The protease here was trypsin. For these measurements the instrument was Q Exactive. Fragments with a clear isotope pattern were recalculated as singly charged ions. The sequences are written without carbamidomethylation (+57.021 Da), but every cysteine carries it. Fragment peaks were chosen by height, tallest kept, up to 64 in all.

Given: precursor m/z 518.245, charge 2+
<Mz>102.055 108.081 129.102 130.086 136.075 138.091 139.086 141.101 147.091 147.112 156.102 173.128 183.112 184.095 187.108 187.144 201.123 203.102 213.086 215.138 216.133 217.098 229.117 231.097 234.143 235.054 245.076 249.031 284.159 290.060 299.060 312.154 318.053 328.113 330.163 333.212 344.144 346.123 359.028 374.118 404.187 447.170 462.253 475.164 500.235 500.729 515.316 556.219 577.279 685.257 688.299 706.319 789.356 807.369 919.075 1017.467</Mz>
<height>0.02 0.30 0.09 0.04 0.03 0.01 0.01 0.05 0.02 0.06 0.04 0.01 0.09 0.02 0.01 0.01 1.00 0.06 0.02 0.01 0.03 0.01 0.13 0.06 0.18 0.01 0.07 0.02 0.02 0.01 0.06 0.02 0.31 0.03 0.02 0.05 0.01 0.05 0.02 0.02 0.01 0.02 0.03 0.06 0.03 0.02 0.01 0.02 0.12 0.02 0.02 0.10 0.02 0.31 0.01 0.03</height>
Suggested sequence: DLTEDEVSK (confidence 99%)
PTMs: none
Elemental formula: C42H70N10O20
Calculated mass: 1034.4768 Da
Bond coverage: 7 of 8
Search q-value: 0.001
Neutral mass: 1034.475 Da
Stretches of unproven order: D1-L2
Peak assignments:
201.12	a2
807.37	y7
234.14	y2
229.12	b2
577.28	y5
706.32	y6
129.10	y1-H2O
245.08	ED internal
475.16	TEDE internal
231.10	TE internal
203.10	TE-CO internal
147.11	y1
333.21	y3
346.12	TED internal
130.09	y1-NH3
216.13	y2-H2O
462.25	y4
328.11	TED-H2O internal
102.06	Imm-E
556.22	b5-H2O
213.09	TE-H2O internal
374.12	EDE internal
330.16	b3
312.15	b3-H2O
685.26	b6-H2O
789.36	y7-H2O
187.11	VS internal
344.14	DEV internal
187.14	LT-CO internal
215.14	LT internal
404.19	y7++